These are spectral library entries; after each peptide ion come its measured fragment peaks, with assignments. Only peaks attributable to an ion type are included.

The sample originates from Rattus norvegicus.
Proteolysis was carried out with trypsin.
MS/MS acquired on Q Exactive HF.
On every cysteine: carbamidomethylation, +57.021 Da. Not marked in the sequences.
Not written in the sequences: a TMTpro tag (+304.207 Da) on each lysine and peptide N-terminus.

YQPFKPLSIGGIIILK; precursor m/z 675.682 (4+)
120.081 36 imm F
136.076 13 imm Y
183.149 27 PL-CO internal
199.181 58 II-CO internal
211.144 19 PL internal
227.175 31 II internal
228.134 15 IGG internal
280.166 39 PLS-H2O internal
298.176 27 PLS internal
305.215 44 tag ion
440.283 16 a1
451.320 386 y1
468.278 70 b1
525.303 19 PLSIGG internal
564.404 385 y2
596.336 146 b2
677.432 44 PFK internal
677.488 210 y3
790.572 77 y4
840.455 29 b4
1272.760 999 b5
1369.812 17 b6
1454.902 27 a7
1482.897 134 b7
1541.933 17 a8
1551.918 61 b8-H2O
1569.930 136 b8
1655.020 22 a9
1665.001 47 b9-H2O
1683.012 86 b9
1740.035 108 b10
1769.061 26 a11
1779.042 12 b11-H2O
1797.055 737 b11
1882.145 122 a12
1910.140 313 b12
2023.224 78 b13
Reliability: firm

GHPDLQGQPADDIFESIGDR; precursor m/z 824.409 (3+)
110.071 115 imm H
120.081 34 imm F
141.102 43 PA-CO internal
169.097 33 PA internal
175.119 134 y1
186.087 22 QG internal
213.087 92 PD internal
284.125 45 PAD internal
305.215 30 tag ion
326.170 41 PDL internal
347.168 40 y3
362.236 66 b1
399.151 110 PADD internal
454.230 49 PDLQ internal
460.253 21 y4
471.300 129 a2
499.295 551 b2
512.233 25 PADDI internal
547.284 111 y5
639.310 29 PDLQGQ internal
676.327 75 y6
711.375 848 b4
924.523 79 a6
934.506 27 b6-H2O
936.479 228 y8
952.518 317 b6
1009.540 299 b7
1051.506 206 y9
1109.604 109 a8
1120.575 50 b8-NH3
1137.599 262 b8
1166.534 193 y10
1237.571 161 y11
1334.624 999 y12
1445.657 49 y13-NH3
1502.679 35 y14-NH3
1518.716 22 b12-NH3
1519.704 175 y14
1535.742 35 b12
1630.741 29 y15-NH3
1647.763 22 y15
Reliability: firm

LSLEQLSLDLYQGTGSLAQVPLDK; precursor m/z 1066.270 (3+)
136.076 42 imm Y
173.128 11 SL-CO internal
200.103 20 AQ internal
201.123 17 SL internal
292.129 23 YQ internal
305.215 18 tag ion
313.187 12 LAQ internal
316.150 34 SLD internal
418.299 53 b1
429.234 29 LSLD internal
451.320 129 y1
505.331 29 b2
566.347 80 y2
618.415 62 b3
679.431 33 y3
747.458 152 b4
758.475 19 y4-H2O
776.484 999 y4
847.520 12 a5
875.516 198 b5
960.605 12 a6
986.589 40 y6-NH3
988.600 288 b6
1003.612 63 y6
1057.622 153 b7-H2O
1075.634 186 b7
1170.705 148 b8-H2O
1188.717 71 b8
1274.764 14 y9
1285.732 30 b9-H2O
1303.744 315 b9
1331.789 19 y10
1388.835 16 a10
1398.815 13 b10-H2O
1416.828 221 b10
1489.856 21 y12
1551.896 22 a11
1561.875 11 b11-H2O
1579.892 130 b11
1707.949 44 b12
1764.971 74 b13
1866.017 13 b14
1905.027 12 b15-H2O
1992.062 11 b16-H2O
Reliability: firm

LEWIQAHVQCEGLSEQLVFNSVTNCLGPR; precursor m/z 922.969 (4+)
110.071 78 imm H
120.081 185 imm F
159.092 78 imm W
217.082 81 SE internal
272.172 65 y2
329.194 142 y3
345.141 67 SEQ internal
547.341 61 b2
716.352 121 y6
733.423 99 b3
817.399 427 y7
846.505 118 b4
916.467 214 y8
974.565 104 b5
1003.500 273 y9
1045.603 164 b6
1098.047 60 b16-H2O++
1100.516 84 y10-NH3
1117.542 365 y10
1154.665 60 a7
1182.659 259 b7
1247.585 137 y11-NH3
1264.611 558 y11
1281.729 216 b8
1346.656 61 y12-NH3
1363.680 183 y12
1409.787 321 b9
1569.818 166 b10
1698.861 340 b11
1755.882 999 b12
1840.971 246 a13
1868.966 771 b13
1937.988 456 b14-H2O
1955.998 297 b14
2067.031 288 b15-H2O
2085.042 388 b15
2185.108 88 a16
2213.100 705 b16
2326.185 361 b17
2425.260 82 b18
Reliability: firm